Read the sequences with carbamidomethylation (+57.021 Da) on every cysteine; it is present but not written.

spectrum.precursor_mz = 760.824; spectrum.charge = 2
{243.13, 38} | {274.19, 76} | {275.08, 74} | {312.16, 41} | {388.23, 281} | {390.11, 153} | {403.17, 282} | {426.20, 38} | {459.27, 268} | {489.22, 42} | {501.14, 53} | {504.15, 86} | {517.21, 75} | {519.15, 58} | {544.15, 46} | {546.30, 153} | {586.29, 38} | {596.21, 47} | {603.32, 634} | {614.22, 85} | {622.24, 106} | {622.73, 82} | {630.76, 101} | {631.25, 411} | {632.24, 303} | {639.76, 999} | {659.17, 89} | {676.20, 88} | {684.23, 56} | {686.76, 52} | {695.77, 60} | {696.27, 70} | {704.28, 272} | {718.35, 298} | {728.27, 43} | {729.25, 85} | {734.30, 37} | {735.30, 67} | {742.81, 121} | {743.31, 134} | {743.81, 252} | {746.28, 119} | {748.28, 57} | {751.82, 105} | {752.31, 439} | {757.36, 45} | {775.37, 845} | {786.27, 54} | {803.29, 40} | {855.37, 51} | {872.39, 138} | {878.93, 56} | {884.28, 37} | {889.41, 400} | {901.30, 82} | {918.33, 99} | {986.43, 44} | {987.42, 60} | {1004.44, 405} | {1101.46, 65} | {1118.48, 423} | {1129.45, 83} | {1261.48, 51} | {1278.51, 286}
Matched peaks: y2 = 274.19, y3 = 388.23, y4 = 459.27, y5 = 546.30, y6 = 603.32, y7 = 718.35, y8 = 775.37, y9 = 889.41, y10 = 1004.44, y11 = 1118.48, y12 = 1278.51, y12 2+ = 639.76, y13 2+ = 704.28, b2 = 243.13, b3 = 403.17, b4 = 517.21, b5 = 632.24, b6 = 746.28, b7 = 803.29, b8 = 918.33, y6-NH3 = 586.29, y8-H2O = 757.36, y9-NH3 = 872.39, y10-H2O = 986.43, y10-NH3 = 987.42, y11-NH3 = 1101.46, y12-NH3 = 1261.48, y12-H2O 2+ = 630.76, y12-NH3 2+ = 631.25, y13-NH3 2+ = 695.77, b5-H2O = 614.22, b6-H2O = 728.27, b6-NH3 = 729.25, b7-NH3 = 786.27, b8-NH3 = 901.30, precursor-H2O 2+ = 751.82, precursor-NH3 2+ = 752.31, int. CN = 275.08, int. CND = 390.11, int. CNDN = 504.15, int. ECND = 519.15, y13-NH3 2+ M+1 = 696.27
Leading candidate: IECNDNGDGSANVR
Probability: 99%
Elemental formula: C57H93N21O26S

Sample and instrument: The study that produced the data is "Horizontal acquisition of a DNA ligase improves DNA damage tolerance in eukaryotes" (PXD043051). Species: Adineta vaga. Sample details: material: whole animal soluble protein extract. The proteins underwent trypsin digestion. Instrument used: timsTOF Pro.